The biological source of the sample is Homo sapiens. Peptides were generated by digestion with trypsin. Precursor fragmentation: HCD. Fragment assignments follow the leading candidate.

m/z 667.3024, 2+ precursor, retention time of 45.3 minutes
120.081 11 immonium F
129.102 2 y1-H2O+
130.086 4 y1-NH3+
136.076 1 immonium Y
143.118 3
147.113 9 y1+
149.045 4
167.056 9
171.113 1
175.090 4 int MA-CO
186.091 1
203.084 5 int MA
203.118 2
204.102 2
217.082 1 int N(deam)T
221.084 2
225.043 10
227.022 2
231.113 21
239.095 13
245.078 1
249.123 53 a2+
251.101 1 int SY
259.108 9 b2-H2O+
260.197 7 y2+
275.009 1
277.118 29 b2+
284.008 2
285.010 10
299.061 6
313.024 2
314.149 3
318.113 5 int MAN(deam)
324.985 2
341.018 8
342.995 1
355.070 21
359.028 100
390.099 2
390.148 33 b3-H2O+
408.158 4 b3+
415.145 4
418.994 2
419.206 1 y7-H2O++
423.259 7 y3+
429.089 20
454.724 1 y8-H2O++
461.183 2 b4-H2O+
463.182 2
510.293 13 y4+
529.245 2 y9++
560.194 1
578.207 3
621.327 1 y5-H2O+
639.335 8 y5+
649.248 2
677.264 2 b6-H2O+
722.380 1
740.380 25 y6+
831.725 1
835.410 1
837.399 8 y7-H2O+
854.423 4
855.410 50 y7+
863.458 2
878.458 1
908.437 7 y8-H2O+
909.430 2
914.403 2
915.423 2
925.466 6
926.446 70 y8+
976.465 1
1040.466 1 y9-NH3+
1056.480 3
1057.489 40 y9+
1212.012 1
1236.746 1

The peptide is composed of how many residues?
Number of residues: 11.

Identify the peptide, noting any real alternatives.
#1 EFMAN(deam)TESYLK | 99%

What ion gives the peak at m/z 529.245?
m/z 529.245 is labelled y9++, which refers to the last 9 residues (MANTESYLK), charge 2+.

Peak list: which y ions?
y1, y2, y3, y4, y5, y6, y7, y8 and y9.